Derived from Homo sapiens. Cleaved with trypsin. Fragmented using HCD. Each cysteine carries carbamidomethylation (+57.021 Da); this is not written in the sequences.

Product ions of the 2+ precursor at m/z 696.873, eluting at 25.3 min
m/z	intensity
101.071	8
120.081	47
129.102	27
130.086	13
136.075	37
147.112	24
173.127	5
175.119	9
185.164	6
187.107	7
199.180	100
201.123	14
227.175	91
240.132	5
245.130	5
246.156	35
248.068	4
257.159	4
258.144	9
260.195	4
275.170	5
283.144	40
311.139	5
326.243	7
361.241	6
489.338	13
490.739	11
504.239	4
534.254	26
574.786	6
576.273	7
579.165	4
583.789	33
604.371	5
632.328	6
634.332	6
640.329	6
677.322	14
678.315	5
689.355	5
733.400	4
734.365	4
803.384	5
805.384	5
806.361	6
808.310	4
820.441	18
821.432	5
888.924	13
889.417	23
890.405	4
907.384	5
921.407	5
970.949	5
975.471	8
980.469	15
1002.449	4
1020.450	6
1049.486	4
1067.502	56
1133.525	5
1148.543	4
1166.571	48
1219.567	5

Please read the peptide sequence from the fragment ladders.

Precursor m/z = 696.873, charge = 2+, neutral mass = 1391.731 Da.

In the y series, reading runs from the C-terminus and begins at water plus a proton (19.018):
y1 147.112: +128.094 = K
y2 260.195: +113.083 = L/I
y3 361.241: +101.046 = T
y4 489.338: +128.097 = K
y5 604.371: +115.033 = D
y6 733.400: +129.029 = E
y7 820.441: +87.041 = S
y8 980.469: +160.028 = C(+57.02)
y9 1067.502: +87.033 = S
y10 1166.571: +99.069 = V
The whole peptide (MH+) lies 226.17 above the last y ion, matching perhaps L/I + L/I

b ladder, starting at 1.007 for a proton, read from the N-terminus:
b2 227.175: +226.168 = perhaps L/I + L/I
b3 326.243: +99.068 = V

That gives <gap 226.168>VSCSEDKTLK; these steps do not settle the rest. L = Leu or Ile.

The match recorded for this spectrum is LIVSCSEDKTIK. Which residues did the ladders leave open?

LI accounts for the 226.168 gap (calc. 226.168).
The peptide's calculated mass is 1391.733 Da.

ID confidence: very high
Identified fragments:
199.180 a(2)
227.175 b(2)
1067.502 y(9)
1166.571 y(10)
583.789 y(10) 2+
129.102 y(1)-H2O
534.254 y(9) 2+
147.112 y(1)
820.441 y(7)
980.469 y(8)
130.086 y(1)-NH3
489.338 y(4)
490.739 y(8) 2+
326.243 b(3)
187.107 VS internal
640.329 y(11) 2+
574.786 y(10)-H2O 2+
361.241 y(3)
604.371 y(5)
1049.486 y(9)-H2O
248.068 SC internal
260.195 y(2)
733.400 y(6)